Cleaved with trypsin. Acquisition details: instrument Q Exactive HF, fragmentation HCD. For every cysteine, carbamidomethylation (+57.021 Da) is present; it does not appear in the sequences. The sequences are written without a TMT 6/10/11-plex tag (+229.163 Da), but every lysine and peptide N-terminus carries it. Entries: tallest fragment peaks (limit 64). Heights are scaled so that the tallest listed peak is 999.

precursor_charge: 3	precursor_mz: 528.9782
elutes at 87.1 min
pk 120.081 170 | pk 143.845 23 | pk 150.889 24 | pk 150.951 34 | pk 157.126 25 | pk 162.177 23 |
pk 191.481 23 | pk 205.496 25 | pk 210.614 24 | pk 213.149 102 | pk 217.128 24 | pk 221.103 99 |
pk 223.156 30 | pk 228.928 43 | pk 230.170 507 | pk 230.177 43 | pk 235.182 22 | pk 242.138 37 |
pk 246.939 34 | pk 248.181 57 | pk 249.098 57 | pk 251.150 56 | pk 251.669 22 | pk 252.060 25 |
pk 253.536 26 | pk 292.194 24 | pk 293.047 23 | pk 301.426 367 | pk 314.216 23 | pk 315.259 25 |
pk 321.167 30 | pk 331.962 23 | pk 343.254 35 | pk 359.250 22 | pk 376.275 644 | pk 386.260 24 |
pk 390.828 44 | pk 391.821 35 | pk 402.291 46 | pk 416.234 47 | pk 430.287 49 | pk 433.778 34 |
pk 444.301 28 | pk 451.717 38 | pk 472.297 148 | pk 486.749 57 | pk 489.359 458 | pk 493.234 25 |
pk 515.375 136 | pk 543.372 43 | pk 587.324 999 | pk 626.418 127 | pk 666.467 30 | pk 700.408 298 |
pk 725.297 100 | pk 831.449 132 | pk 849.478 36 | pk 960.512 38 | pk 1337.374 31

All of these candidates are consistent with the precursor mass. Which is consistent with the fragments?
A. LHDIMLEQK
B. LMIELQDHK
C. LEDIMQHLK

LEDIMQHLK, labeled C.

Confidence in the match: confident
What each peak is: 223.156 = int. HL-28, 230.170 = intact tag, 251.150 = int. HL, 315.259 = a1, 343.254 = b1, 359.250 = y1-17, 376.275 = y1, 444.301 = a2, 472.297 = b2, 489.359 = y2, 587.324 = b3, 626.418 = y3, 700.408 = b4, 831.449 = b5